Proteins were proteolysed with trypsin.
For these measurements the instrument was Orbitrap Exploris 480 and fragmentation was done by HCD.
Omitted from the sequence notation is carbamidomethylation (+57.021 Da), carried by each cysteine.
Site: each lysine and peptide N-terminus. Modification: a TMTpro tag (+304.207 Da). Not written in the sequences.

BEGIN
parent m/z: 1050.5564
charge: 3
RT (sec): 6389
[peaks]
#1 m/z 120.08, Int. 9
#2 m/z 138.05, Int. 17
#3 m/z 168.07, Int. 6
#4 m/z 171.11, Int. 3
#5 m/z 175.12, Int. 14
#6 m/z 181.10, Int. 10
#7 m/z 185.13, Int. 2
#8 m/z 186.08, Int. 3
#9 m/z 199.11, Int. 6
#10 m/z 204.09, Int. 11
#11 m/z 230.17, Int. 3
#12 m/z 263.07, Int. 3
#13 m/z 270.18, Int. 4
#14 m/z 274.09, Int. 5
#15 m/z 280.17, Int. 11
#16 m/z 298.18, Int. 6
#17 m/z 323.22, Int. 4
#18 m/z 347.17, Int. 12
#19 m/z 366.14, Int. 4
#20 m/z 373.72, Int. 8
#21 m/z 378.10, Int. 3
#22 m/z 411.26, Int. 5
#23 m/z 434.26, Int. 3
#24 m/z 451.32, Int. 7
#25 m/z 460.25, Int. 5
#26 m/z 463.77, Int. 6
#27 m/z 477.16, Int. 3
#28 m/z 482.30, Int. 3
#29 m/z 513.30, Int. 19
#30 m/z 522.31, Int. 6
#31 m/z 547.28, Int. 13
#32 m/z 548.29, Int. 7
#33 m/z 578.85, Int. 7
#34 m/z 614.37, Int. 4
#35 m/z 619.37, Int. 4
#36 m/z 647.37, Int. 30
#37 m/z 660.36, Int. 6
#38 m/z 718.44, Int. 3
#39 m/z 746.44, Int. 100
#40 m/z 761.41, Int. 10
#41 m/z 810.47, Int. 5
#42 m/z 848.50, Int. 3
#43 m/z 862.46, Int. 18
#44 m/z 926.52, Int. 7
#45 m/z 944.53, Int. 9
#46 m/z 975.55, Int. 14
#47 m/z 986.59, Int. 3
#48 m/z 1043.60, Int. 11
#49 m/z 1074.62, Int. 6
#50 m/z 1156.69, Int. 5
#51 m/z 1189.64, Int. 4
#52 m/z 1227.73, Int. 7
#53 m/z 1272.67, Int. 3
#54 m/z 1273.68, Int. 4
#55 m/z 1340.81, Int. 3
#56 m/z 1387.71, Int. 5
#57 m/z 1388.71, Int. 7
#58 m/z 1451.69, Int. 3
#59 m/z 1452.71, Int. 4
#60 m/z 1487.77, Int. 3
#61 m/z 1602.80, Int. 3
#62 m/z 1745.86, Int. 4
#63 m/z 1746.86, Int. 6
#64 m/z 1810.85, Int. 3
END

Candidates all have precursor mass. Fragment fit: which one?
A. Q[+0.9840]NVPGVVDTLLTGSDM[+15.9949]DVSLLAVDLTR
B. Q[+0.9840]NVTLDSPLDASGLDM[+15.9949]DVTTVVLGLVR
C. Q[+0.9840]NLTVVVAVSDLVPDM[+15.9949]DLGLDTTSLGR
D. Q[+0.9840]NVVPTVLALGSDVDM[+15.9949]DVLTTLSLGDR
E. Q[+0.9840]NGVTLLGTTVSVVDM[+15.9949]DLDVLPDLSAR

Candidate D. b and y ions matched: 4 for A, 6 for B, 5 for C, 20 for D and 3 for E.

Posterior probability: 0.95
Next best: QN[+0.9840]VVPTVLALGSDVDM[+15.9949]DVLTTLSLGDR [0.05]
Ion assignments under the best match: 171.11 -> internal LG, 175.12 -> y_1, 181.10 -> internal PT-H2O, 185.13 -> internal LA, 199.11 -> internal PT, 263.07 -> internal DM[+15.9949], 280.17 -> internal VPT-H2O, 298.18 -> internal VPT, 347.17 -> y_3, 378.10 -> internal DM[+15.9949]D, 411.26 -> internal PTVL, 434.26 -> b_1, 460.25 -> y_4, 477.16 -> internal DVDM[+15.9949], 482.30 -> internal PTVLA, 547.28 -> y_5, 548.29 -> b_2, 619.37 -> a_3, 647.37 -> b_3, 660.36 -> y_6, 718.44 -> a_4, 746.44 -> b_4, 761.41 -> y_7, 862.46 -> y_8, 926.52 -> b_6-H2O, 944.53 -> b_6, 975.55 -> y_9, 1043.60 -> b_7, 1074.62 -> y_10, 1156.69 -> b_8, 1189.64 -> y_11, 1227.73 -> b_9, 1272.67 -> y_12-CH4SO, 1273.68 -> y_12-CH4SO+i, 1340.81 -> b_10, 1387.71 -> y_13-CH4SO, 1388.71 -> y_13-CH4SO+i, 1451.69 -> y_13, 1452.71 -> y_13+i, 1745.86 -> y_17-CH4SO, 1746.86 -> y_17-CH4SO+i